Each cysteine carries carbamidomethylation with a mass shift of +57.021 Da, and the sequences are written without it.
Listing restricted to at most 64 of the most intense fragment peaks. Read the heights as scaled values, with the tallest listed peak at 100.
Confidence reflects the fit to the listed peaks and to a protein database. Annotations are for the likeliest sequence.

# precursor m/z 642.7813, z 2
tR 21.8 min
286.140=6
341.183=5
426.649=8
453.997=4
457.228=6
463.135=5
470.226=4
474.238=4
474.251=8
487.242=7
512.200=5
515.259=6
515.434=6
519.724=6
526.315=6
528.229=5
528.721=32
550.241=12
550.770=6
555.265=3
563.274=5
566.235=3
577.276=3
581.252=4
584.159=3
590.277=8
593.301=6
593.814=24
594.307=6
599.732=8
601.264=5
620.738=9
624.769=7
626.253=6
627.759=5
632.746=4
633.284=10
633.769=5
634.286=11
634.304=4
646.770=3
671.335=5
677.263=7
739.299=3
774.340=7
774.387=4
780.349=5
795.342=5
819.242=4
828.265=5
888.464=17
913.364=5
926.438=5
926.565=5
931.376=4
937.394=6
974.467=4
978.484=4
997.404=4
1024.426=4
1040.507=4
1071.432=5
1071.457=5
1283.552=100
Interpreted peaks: 581.252: y4, 590.277: b5, 633.769: parent-H2O(2+), 997.404: y9
Putative IDs:
1. RMNSTGGQT(+79.97)PR - 85%
Modifications: phosphorylation on T9
Calculated mass: 1283.5442 Da
Precursor error: +3.0 ppm
Matched intensity: 4%
Protein's organism: Homo sapiens
Residues the ladder does not order: R1-M2, N3-T5, Q8-R11

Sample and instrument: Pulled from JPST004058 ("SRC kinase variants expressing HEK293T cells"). The origin of the sample is Homo sapiens. Sample details: strain: HEK293T; material: cell lysate; extract: TiO2 phosphopeptide enrichment. Protease for the digest: trypsin.